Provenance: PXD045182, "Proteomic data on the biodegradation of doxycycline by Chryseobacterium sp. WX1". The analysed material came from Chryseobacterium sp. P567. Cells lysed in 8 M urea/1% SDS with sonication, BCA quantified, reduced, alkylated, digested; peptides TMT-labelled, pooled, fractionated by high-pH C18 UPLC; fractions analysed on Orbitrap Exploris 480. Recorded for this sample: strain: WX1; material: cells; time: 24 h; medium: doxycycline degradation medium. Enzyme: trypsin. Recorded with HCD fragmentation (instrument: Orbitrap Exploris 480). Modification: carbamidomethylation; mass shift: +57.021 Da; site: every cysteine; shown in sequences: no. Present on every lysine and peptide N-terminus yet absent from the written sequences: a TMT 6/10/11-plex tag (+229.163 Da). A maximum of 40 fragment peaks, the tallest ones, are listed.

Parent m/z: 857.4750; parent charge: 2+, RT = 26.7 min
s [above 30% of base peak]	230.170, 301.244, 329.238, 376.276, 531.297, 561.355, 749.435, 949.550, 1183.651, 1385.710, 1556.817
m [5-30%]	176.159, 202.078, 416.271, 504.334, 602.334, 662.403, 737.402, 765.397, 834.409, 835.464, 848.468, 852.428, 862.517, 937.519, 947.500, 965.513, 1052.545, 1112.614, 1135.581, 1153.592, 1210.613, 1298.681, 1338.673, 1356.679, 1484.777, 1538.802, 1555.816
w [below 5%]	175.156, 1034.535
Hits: {"VSDAYSLSTGQK": "99%"}
Monoisotopic mass: 1712.9351 Da | Precursor mass error: +0.2 ppm | Matched intensity: 82% | Bonds covered: 11 of 11 | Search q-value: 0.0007 | From protein: UvrABC system protein A (uvrA, A0A411DID4) | Position in protein: 119-130 | Order not shown by the fragments: none
Annotated peaks: 230.170 (whole tag); 301.244 (a1); 329.238 (b1); 376.276 (y1); 416.271 (b2); 504.334 (y2); 531.297 (b3); 561.355 (y3); 602.334 (b4); 662.403 (y4); 737.402 (a5); 749.435 (y5); 765.397 (b5); 848.468 (p-H2O²⁺); 852.428 (b6); 862.517 (y6); 937.519 (a7); 947.500 (b7-H2O); 949.550 (y7); 965.513 (b7); 1034.535 (b8-H2O); 1052.545 (b8); 1112.614 (y8); 1135.581 (b9-H2O); 1153.592 (b9); 1183.651 (y9); 1210.613 (b10); 1298.681 (y10); 1338.673 (b11); 1385.710 (y11)